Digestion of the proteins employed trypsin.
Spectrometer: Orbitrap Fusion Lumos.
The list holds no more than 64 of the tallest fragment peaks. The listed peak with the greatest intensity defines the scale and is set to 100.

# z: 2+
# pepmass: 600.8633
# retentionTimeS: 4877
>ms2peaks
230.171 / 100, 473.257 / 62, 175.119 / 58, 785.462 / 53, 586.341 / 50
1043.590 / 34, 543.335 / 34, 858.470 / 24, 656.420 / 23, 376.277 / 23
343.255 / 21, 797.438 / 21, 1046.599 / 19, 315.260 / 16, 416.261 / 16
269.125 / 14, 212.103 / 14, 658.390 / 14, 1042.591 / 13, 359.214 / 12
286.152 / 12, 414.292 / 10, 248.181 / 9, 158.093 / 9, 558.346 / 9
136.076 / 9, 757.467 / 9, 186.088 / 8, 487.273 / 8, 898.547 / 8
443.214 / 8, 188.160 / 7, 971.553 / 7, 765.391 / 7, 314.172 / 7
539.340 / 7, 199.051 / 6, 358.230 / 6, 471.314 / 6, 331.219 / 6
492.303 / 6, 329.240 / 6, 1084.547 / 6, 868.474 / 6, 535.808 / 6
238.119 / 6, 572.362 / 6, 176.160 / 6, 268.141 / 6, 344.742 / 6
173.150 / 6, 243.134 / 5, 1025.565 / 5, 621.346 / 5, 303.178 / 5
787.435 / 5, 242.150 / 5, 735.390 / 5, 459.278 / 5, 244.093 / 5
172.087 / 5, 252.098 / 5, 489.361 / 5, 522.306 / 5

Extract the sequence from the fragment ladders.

From precursor m/z 600.8633 and charge 2+, the neutral mass comes to 1199.712 Da.

y ions read from the C-terminal end; the starting point is water plus a proton (19.018):
y1 175.119: +156.101 = R
y2 303.178: +128.059 = Q
y3 416.261: +113.083 = L/I
y5 658.390: +242.129 = tentatively E + L/I, order unknown
y6 787.435: +129.045 = E
y7 858.470: +71.035 = A
Between the last y ion and the whole peptide (MH+): 342.25 = L/I with the terminal +229.16

Beginning at a proton (1.007), read the b ions from the N-terminus:
b1 343.255: +342.248 = L/I with the terminal +229.16
b2 414.292: +71.037 = A
b3 543.335: +129.043 = E
b4 656.420: +113.085 = L/I
b5 785.462: +129.042 = E
b6 898.547: +113.085 = L/I
Whole peptide (MH+, less water) minus the last b ion: 284.16 = tentatively Q + R, order unknown

Assigned peptide [TMT6plex]-IAELEIQR, theoretical mass 1199.708 Da. The mass differences alone cannot distinguish L from I.

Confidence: 0.98
Ion assignments:
  175.12 y1
  303.18 y2
  416.26 y3
  658.39 y5
  787.44 y6
  858.47 y7
  343.26 b1
  414.29 b2
  543.34 b3
  656.42 b4
  785.46 b5
  898.55 b6
  158.09 y1-NH3
  286.15 y2-NH3
  315.26 a1
  757.47 a5
  314.17 internal AEL
  443.21 internal AELE
  230.17 cleaved tag